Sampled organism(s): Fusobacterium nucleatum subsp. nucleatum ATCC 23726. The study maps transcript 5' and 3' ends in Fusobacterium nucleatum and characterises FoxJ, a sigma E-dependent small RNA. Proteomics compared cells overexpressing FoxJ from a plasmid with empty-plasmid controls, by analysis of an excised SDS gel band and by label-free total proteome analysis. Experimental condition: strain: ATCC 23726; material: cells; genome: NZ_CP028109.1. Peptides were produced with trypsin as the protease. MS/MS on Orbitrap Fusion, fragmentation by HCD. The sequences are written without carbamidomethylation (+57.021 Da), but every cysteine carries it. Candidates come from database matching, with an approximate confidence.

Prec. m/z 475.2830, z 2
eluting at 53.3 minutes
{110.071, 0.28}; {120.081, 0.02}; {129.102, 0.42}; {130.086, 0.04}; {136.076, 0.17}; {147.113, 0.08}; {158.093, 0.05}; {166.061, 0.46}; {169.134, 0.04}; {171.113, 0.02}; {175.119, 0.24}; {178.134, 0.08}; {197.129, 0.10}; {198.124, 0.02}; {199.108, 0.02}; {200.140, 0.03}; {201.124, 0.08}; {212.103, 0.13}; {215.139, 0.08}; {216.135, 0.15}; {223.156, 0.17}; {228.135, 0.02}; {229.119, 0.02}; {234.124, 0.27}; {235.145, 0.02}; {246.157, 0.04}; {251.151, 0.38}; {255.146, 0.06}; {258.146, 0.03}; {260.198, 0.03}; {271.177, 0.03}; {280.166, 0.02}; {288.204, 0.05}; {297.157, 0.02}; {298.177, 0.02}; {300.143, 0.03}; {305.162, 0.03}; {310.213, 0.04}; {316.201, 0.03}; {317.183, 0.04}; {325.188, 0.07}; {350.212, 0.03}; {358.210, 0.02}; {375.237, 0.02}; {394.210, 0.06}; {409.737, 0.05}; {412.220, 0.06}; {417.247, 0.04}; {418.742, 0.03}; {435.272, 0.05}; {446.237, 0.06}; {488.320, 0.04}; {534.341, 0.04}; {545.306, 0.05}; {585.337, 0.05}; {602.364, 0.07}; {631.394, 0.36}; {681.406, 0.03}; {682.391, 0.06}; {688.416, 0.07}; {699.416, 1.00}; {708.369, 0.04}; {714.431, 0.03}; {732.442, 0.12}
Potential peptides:
- IHPNLSIR (prob. 0.99)
Modifications: none | Formula: C42H72N14O11 | Calculated mass: 948.5505 Da | Precursor error: +1.0 ppm | Bonds covered: 7 of 7 | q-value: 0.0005 | Organism: Fusobacterium nucleatum | Residues the ladder does not order: none
Fragment assignments: y1 +R = 175.119; y2 +I = 288.204; y3 +S = 375.237; y4 +L = 488.320; y5 +N = 602.364; y6 +P = 699.416; y6++ = 350.212; y7++ +H = 418.742; b2 +IH = 251.151; y1-NH3 = 158.093; y2-NH3 = 271.177; y3-NH3 = 358.210; y5-NH3 = 585.337; y6-H2O = 681.406; y6-NH3 = 682.391; y7-H2O++ = 409.737; a2 = 223.156; int NL-CO = 200.140; int LS = 201.124; int PN = 212.103; int NL = 228.135; int PNL = 325.188; int PNLS = 412.220; immonium H = 110.071
Probably mixed in: SKTPVIFR/2 at m/z 474.29, with b2 = 216.135; b3 = 317.183; y3 = 435.272; y4 = 534.341; y5 = 631.394; y6 = 732.442